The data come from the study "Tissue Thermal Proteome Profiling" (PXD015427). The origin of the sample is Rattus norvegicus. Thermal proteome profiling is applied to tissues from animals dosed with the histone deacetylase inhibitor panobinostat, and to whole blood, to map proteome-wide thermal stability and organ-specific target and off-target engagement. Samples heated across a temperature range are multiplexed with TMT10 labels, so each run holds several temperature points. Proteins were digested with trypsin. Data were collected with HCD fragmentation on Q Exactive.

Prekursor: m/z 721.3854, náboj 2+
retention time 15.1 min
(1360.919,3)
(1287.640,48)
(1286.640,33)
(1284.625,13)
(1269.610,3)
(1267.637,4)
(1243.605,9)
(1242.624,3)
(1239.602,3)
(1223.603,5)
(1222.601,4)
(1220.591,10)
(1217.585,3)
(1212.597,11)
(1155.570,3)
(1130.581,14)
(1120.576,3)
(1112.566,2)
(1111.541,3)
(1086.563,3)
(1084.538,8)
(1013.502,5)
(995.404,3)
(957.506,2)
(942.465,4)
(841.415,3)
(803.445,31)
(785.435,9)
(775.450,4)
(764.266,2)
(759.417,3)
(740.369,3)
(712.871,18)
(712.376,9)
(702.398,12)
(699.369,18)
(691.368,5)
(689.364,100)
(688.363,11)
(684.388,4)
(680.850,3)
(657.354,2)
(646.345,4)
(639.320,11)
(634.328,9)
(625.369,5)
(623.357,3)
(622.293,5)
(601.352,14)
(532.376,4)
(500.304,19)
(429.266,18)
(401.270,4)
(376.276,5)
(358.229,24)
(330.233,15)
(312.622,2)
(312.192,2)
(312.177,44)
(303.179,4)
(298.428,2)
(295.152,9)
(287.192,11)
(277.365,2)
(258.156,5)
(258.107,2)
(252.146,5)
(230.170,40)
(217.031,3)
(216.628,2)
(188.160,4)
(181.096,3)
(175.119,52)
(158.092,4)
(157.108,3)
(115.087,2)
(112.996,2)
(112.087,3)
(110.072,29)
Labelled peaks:
175.12 y1+
312.18 y2+
639.32 y5+
740.37 y6+
841.42 y7+
942.47 y8+
1013.50 y9+
1084.54 y10+
1155.57 y11+
287.19 b1+
358.23 b2+
429.27 b3+
500.30 b4+
601.35 b5+
702.40 b6+
803.45 b7+
1130.58 b10+
1267.64 b11+
634.33 b11++
157.11 y1-H2O+
158.09 y1-NH3+
295.15 y2-NH3+
622.29 y5-NH3+
684.39 b6-H2O+
785.44 b7-H2O+
330.23 a2+
401.27 a3+
775.45 a7+
712.38 prec-H2O++
712.87 prec-NH3++
110.07 immonium H
112.09 immonium R-NH3
230.17 cleaved tag
Proposed sequence: [TMT6plex]-GAAATTTPTEHR - 99%
Mods: a TMT 6/10/11-plex tag on the N-terminus
Precursor error: +2.7 ppm
Intensity explained: 55%
Bond coverage: 9 of 11
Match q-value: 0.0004
Neutral mass: 1440.756 Da